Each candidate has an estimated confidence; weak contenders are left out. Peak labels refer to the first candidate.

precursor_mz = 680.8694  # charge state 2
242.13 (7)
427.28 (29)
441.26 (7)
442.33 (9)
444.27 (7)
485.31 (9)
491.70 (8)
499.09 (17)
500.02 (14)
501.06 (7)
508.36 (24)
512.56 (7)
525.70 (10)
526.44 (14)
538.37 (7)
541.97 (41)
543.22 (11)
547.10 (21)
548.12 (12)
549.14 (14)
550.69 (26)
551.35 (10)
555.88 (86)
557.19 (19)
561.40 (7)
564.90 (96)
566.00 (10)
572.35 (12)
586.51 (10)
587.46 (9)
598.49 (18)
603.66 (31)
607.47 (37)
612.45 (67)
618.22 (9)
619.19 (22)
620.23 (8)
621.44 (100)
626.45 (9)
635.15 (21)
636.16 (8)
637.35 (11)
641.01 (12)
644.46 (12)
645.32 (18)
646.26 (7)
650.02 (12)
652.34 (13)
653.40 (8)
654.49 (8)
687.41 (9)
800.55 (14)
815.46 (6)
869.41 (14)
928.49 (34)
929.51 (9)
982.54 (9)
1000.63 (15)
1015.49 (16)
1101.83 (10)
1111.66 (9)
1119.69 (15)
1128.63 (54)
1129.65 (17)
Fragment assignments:
y5 561.40
y10 1119.69
b2 242.13
b4 444.27
b5 572.35
b6 687.41
b7 800.55
b8 928.49
b9 1015.49
b10 1128.63
b10^2 564.90
b11^2 621.44
b4-NH3 427.28
b10-NH3 1111.66
b8 M+1 929.51
b10 M+1 1129.65
First choice: LQSDKDLQSLLT
Match confidence: firm
Lower-ranked matches: -
Molecular formula: C58H101N15O22
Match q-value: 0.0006
Species: Saccharomyces cerevisiae
Measured neutral mass: 1359.724 Da
Order not fixed by the main ion series: L1-Q2, S3-D4

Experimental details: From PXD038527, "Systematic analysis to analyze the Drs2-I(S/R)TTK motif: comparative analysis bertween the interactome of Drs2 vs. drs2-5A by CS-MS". The origin of the sample is Saccharomyces cerevisiae. The study examines which proteins bind the ISTTK motif in the N-terminal tail of the yeast flippase Drs2. GFP pull-downs after in vivo DSSO crosslinking compare the interactome of Drs2-GFP with that of the drs2-5A-GFP mutant (ISTTK replaced by AAAAA). The proteins were cleaved with trypsin. MS/MS on LTQ Orbitrap Velos, fragmentation by CID. Fragment masses are of low resolution, good to about 0.5 m/z.